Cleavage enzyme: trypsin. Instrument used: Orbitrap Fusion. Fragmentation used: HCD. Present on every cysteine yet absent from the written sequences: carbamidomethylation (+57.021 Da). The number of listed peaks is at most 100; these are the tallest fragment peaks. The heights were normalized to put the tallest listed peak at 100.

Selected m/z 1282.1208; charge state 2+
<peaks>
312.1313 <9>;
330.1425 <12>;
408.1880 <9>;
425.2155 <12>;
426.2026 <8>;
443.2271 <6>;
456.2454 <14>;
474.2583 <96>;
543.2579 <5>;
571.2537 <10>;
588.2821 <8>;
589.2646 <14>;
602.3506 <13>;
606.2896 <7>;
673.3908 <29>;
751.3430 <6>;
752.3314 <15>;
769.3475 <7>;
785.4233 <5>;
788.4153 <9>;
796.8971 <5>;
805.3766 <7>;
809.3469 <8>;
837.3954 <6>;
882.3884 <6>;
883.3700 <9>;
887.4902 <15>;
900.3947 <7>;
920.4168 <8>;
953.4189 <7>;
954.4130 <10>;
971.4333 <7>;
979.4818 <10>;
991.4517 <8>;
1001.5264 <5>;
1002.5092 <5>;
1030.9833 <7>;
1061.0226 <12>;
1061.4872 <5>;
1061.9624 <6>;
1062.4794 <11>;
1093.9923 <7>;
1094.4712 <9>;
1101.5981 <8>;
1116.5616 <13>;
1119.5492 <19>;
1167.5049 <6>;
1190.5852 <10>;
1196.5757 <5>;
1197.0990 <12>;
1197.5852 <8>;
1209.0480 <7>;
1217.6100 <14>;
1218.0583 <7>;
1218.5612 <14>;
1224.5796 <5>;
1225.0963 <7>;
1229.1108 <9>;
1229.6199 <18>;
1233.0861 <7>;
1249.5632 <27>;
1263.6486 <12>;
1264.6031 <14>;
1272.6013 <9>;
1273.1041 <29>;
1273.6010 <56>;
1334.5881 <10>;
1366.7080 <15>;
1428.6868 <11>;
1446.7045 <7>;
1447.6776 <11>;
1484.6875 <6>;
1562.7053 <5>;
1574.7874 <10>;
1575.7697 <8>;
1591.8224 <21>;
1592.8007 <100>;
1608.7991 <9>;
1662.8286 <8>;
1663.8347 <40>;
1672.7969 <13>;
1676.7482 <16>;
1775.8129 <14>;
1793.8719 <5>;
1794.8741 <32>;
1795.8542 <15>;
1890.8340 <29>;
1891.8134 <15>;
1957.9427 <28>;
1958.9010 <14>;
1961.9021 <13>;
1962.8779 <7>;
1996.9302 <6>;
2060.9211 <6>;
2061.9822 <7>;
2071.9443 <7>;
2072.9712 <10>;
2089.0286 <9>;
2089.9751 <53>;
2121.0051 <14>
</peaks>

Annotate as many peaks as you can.
312.1313 -> b(4)-H2O+; 330.1425 -> b(4)+; 425.2155 -> b(5)-H2O+; 426.2026 -> b(5)-NH3+; 443.2271 -> b(5)+; 456.2454 -> y(4)-H2O+; 474.2583 -> y(4)+; 588.2821 -> b(6)-H2O+; 589.2646 -> b(6)-NH3+; 602.3506 -> y(5)+; 606.2896 -> b(6)+; 673.3908 -> y(6)+; 751.3430 -> b(7)-H2O+; 752.3314 -> b(7)-NH3+; 769.3475 -> b(7)+; 788.4153 -> y(7)+; 796.8971 -> y(14)++; 882.3884 -> b(8)-H2O+; 883.3700 -> b(8)-NH3+; 887.4902 -> y(8)+; 900.3947 -> b(8)+; 953.4189 -> b(9)-H2O+; 954.4130 -> b(9)-NH3+; 971.4333 -> b(9)+; 979.4818 -> y(17)++; 1002.5092 -> y(9)+; 1061.0226 -> y(18)++; 1116.5616 -> y(10)+; 1196.5757 -> y(21)++; 1209.0480 -> b(22)++; 1225.0963 -> y(22)++; 1273.1041 -> parent-H2O++; 1273.6010 -> parent-NH3++; 1334.5881 -> b(12)+; 1366.7080 -> y(12)+; 1447.6776 -> b(13)+; 1574.7874 -> y(14)-H2O+; 1575.7697 -> y(14)-NH3+; 1592.8007 -> y(14)+; 1663.8347 -> y(15)+; 1676.7482 -> b(15)+; 1775.8129 -> b(16)+; 1794.8741 -> y(16)+; 1890.8340 -> b(17)+; 1957.9427 -> y(17)+; 1961.9021 -> b(18)+; 2061.9822 -> a(19)+; 2071.9443 -> b(19)-H2O+; 2072.9712 -> b(19)-NH3+; 2089.9751 -> b(19)+; 2121.0051 -> y(18)+

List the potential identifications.
1) NGGTLYYMAPEHLNDVN(+0.98)AKPTEK (99%)